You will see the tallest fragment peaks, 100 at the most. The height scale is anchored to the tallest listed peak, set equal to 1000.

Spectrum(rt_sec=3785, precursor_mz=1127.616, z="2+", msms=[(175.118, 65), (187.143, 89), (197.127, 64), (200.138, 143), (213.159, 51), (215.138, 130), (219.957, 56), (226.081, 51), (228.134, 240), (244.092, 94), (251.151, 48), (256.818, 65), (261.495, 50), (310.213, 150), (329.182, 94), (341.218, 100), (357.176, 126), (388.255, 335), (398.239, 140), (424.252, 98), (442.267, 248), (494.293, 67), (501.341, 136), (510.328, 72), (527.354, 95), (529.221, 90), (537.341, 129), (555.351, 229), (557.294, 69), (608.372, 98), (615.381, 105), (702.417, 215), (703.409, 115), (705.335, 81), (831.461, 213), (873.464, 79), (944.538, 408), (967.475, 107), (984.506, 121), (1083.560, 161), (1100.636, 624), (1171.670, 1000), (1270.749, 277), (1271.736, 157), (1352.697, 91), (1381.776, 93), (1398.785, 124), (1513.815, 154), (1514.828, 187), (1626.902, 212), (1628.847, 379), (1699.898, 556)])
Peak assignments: 187.143: a(2)+, 197.127: b(2)-H2O+, 200.138: int(LN-CO), 213.159: int(VL), 215.138: b(2)+, 228.134: int(LN), 244.092: int(DQ), 310.213: b(3)-H2O+, 329.182: int(TLN), 341.218: int(LNL), 388.255: y(4)+, 424.252: b(4)-H2O+, 442.267: b(4)+, 501.341: y(5)+, 527.354: a(5)+, 537.341: b(5)-H2O+, 555.351: b(5)+, 608.372: b(6)-H2O+, 615.381: y(6)+, 702.417: y(7)+, 831.461: y(8)+, 944.538: y(9)+, 967.475: b(9)-NH3+, 984.506: b(9)+, 1083.560: b(10)+, 1100.636: y(11)+, 1171.670: y(12)+, 1270.749: y(13)+, 1381.776: y(14)-NH3+, 1398.785: y(14)+, 1513.815: y(15)+, 1514.828: y(15)+ isotope, 1628.847: y(16)+, 1699.898: y(17)+
Suggested sequence: LTLNLADDQVAGVLESNIGALK
ID confidence: 0.99
Mods: none
Elemental formula: C98H168N26O34
Calculated monoisotopic mass: 2253.2216 Da
Intensity explained: 82%
Source protein: Uncharacterized protein (HMP0721_1535, E6MHQ0)
Protein's organism: Pseudoramibacter alactolyticus
Measured neutral mass: 2253.217 Da

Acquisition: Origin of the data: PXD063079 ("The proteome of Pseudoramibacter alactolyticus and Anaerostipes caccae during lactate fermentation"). Organisms in this study: Anaerostipes caccae and Pseudoramibacter alactolyticus. Protein cleavage by trypsin. Spectra from Q Exactive, fragmentation method HCD.